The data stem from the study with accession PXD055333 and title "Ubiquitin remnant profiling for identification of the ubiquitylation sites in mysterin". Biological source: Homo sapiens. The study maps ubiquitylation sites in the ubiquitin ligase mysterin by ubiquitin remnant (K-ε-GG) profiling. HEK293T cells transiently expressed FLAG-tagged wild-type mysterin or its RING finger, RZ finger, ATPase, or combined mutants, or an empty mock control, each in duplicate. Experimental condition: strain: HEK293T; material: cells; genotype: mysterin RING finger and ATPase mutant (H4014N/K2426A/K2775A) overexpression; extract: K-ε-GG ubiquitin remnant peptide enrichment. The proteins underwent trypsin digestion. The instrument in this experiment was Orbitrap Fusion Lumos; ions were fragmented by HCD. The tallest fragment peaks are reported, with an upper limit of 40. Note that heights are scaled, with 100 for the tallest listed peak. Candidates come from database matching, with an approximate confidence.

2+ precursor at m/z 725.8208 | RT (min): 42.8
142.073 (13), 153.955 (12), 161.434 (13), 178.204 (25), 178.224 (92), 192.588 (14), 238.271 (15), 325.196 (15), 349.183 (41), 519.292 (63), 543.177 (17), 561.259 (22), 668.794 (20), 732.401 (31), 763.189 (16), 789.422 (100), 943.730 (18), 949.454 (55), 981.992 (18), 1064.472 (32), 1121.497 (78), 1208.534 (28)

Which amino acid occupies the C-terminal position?
It is arginine (R).

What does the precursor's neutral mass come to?
1449.627 Da [(m/z − 1.00728) × 2].

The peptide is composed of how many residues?
Its length is 17 residues.

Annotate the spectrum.
349.183	y3 +SSR
519.292	y5 +GI
732.401	y8 +GGV
789.422	y9 +G
949.454	y10 +C(cam)
1064.472	y11 +N(deam)
1121.497	y12 +G
561.259	y12²⁺
1208.534	y13 +S
668.794	y15²⁺ +AG

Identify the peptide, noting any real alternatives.
- GGAGSGN(deam)C(cam)GGGVGISSR, 99%